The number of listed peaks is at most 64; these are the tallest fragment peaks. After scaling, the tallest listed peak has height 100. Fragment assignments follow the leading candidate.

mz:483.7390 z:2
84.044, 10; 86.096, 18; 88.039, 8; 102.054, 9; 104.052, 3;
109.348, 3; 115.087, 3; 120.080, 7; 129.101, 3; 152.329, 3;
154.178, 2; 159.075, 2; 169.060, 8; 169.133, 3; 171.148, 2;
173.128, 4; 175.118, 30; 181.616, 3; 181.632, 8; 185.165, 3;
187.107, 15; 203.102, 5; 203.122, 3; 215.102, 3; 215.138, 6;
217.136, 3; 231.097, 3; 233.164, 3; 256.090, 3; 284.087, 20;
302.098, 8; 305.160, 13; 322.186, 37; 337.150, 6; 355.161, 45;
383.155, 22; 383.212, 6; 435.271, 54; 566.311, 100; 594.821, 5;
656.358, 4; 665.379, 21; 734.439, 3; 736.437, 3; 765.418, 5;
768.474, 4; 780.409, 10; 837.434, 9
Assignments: 175.118 is y1 +R, 322.186 is y2 +F, 435.271 is y3 +L, 566.311 is y4 +M, 665.379 is y5 +V, 780.409 is y6 +D, 837.434 is y7 +G, 302.098 is b3 +EGD, 305.160 is y2-NH3, 169.060 is b2-H2O, 284.087 is b3-H2O, 383.155 is b4-H2O, 102.054 is a1, 159.075 is a2, 187.107 is DV-CO internal, 215.102 is DV internal, 84.044 is E-H2O immonium, 86.096 is L/I immonium, 88.039 is D immonium, 104.052 is M immonium, 120.080 is F immonium
Best match: EGDVMLFR [99%]
Modified residues: none
Formula: C42H67N11O13S
Cleavages seen: 7 of 7
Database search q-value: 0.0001
Order not shown by the fragments: none

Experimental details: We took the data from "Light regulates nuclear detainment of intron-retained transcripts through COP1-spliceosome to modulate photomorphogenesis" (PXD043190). The analysed material came from Arabidopsis thaliana. Immunoprecipitation of tagged DCS proteins, on-bead Lys-C/trypsin digestion, StageTip cleanup; Easy-nLC 1200 with a 35 cm C18 column, 75 min gradient; Orbitrap Eclipse DDA with HCD fragmentation and ion-trap MS2. Sample details: genotype: DCS1 overexpression (YFP tag); treatment: immunoprecipitation bait DCS1 (YFP tag). The protease used was trypsin. Fragmentation by HCD.